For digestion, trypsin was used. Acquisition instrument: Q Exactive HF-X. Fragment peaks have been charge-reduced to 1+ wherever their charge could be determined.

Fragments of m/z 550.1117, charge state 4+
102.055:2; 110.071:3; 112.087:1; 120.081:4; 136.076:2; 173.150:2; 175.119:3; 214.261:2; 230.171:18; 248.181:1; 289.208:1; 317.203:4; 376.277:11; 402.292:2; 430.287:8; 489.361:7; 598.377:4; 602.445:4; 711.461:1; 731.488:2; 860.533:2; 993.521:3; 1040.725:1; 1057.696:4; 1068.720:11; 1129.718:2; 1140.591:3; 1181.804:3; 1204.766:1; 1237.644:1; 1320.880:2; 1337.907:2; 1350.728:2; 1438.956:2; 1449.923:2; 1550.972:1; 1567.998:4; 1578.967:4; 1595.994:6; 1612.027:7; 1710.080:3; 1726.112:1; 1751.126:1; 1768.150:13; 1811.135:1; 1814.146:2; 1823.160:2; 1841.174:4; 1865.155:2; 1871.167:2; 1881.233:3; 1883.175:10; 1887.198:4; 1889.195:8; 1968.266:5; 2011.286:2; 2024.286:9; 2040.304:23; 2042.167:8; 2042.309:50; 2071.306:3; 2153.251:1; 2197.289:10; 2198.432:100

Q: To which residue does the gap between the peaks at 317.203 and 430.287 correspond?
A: The match is leucine or isoleucine (L/I): gap 113.084, residue mass 113.084.

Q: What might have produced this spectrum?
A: [TMT6plex]-SLPALK[TMT6plex]IREELLK[TMT6plex] [high, 99%]

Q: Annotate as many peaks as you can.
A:
* 230.171 = cleaved tag
* 1768.150 = y11
* 1068.720 = b6
* 376.277 = y1
* 430.287 = b2
* 489.361 = y2
* 1595.994 = b10
* 1567.998 = a10
* 598.377 = b4
* 317.203 = b1
* 1578.967 = b10-NH3
* 602.445 = y3
* 1881.233 = y12
* 1181.804 = b7
* 1337.907 = b8
* 860.533 = y5
* 1449.923 = b9-NH3
* 402.292 = a2
* 102.055 = E immonium
* 731.488 = y4
* 1129.718 = y7
* 1320.880 = b8-NH3
* 1751.126 = y11-NH3
* 1040.725 = a6
* 289.208 = a1
* 711.461 = b5
* 112.087 = R-NH3 immonium

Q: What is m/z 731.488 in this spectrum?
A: m/z 731.488 is y4: the last 4 residues (ELLK), charge 1+.